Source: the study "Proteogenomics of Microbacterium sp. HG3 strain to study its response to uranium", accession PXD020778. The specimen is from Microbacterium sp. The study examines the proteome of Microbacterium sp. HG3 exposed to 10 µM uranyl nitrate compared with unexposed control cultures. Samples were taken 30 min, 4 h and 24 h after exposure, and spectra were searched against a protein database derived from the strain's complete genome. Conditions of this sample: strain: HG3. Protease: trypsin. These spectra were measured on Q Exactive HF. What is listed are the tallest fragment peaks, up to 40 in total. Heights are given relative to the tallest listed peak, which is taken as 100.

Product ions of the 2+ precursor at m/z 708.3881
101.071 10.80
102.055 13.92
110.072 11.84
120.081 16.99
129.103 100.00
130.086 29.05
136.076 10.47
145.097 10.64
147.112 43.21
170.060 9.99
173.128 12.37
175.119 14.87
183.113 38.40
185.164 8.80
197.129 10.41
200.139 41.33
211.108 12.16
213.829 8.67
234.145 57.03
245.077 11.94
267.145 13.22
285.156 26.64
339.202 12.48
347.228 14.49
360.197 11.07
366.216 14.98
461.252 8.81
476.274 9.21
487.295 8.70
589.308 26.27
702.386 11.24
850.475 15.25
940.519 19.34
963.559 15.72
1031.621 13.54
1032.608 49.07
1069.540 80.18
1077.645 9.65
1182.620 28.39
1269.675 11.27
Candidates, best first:
* (pyro)-QWYRPLIELSK	0.90
Mods: cyclisation to pyroglutamate on the N-terminus; Monoisotopic mass: 1414.7609 Da; Precursor mass error: +0.5 ppm; Cleavages seen: 4 of 10; Measured neutral mass: 1414.762 Da; Residues the ladder does not order: Q1-I7
Assignments: 101.071 (Q immonium) | 102.055 (E immonium) | 129.103 (y1-H2O) | 130.086 (y1-NH3) | 136.076 (Y immonium) | 147.112 (y1) | 234.145 (y2) | 347.228 (y3) | 476.274 (y4) | 940.519 (b7) | 1069.540 (b8) | 1182.620 (b9) | 1269.675 (b10)
Looks chimeric with: SLSLAHGALLIVDEIQTGAGR, charge 3, m/z 707.73; its peaks: 175.119 (y1) | 360.197 (y4) | 589.308 (y6) | 702.386 (y7) | 850.475 (b9) | 963.559 (b10)